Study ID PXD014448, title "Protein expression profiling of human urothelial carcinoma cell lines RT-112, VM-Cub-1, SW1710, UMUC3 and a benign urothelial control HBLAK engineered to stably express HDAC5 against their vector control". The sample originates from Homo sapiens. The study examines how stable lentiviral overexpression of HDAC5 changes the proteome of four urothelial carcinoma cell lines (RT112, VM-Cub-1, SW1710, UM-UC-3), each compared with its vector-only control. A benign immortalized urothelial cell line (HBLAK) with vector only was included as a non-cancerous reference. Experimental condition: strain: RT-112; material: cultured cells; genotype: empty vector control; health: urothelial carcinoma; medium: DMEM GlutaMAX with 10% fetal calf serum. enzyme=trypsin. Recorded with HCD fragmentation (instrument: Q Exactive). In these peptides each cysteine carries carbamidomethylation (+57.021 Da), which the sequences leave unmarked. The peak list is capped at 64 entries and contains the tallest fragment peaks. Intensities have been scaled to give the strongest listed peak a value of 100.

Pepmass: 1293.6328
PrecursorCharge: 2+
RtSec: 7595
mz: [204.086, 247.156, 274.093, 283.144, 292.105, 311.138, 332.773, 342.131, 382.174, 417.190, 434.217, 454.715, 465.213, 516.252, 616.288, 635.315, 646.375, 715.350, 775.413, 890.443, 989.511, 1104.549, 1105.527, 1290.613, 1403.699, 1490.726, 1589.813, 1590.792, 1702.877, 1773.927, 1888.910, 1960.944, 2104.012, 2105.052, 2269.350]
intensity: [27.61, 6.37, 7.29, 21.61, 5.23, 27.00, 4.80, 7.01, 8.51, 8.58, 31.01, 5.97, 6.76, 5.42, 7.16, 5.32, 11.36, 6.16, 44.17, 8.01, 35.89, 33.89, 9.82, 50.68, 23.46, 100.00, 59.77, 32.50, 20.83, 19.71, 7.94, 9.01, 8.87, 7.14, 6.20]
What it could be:
1) YFATGSADALVSLWDVDELVCVR, 99%
PTMs: only the fixed ones; Molecular formula: C116H176N28O37S; Precursor error: +1.5 ppm; Intensity explained: 78%; Backbone bonds with an ion: 16 of 22; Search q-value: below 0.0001; Source protein: THO complex subunit 3 (THOC3, Q96J01); Residues: 238-260; Precursor neutral mass: 2585.251 Da; Residues whose order the peaks leave open: Y1-F2, G5-A7, L19-V20, C21-R23
Ion assignments:
mz,ion
434.217,y3+
646.375,y5+
775.413,y6+
890.443,y7+
989.511,y8+
1104.549,y9+
1290.613,y10+
1403.699,y11+
1490.726,y12+
1589.813,y13+
1702.877,y14+
1773.927,y15+
1888.910,y16+
2104.012,y19+
311.138,b2+
382.174,b3+
417.190,y3-NH3+
516.252,y4-NH3+
465.213,b4-H2O+
283.144,a2+